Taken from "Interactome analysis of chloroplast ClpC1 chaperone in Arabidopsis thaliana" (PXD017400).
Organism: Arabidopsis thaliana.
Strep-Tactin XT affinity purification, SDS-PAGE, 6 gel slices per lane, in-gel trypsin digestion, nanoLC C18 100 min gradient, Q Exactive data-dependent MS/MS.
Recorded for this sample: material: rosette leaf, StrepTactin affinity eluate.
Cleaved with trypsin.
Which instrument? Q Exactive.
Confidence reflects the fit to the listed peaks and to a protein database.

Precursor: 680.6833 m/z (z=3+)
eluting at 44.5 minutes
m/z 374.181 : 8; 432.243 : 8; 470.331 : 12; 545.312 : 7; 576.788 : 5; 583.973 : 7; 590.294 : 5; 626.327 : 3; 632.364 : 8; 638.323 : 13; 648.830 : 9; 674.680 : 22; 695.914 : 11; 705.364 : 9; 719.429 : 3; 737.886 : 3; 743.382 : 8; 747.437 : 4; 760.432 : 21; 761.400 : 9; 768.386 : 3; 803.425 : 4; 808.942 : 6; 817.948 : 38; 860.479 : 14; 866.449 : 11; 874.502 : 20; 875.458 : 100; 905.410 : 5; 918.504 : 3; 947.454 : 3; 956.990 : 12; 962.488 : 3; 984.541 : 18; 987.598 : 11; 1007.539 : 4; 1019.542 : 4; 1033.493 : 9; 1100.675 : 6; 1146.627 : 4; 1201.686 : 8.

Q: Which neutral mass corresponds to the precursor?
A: Evaluating 3 × (m/z − 1.00728) gives 2039.028 Da.

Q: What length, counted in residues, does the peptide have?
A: Peptide length = 17 residues.

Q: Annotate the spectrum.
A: 432.24 y4 | 632.36 y6 +SL | 761.40 y7 +E | 860.48 y8 +V | 1007.54 y9 +F | 695.91 y12^2 +VRK | 760.43 y13^2 +E | 817.95 y14^2 +D | 875.46 y15^2 +D | 583.97 y15^3 | 956.99 y16^2 +Y | 905.41 b7 | 1033.49 b8 +K | 947.45 b16^2 | 743.38 y7-H2O | 808.94 y14-H2O^2 | 866.45 y15-H2O^2 | 674.68 p-H2O^3

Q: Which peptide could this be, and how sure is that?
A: [Formyl]-VYDDEVRKFVESLGVEK, probability 85%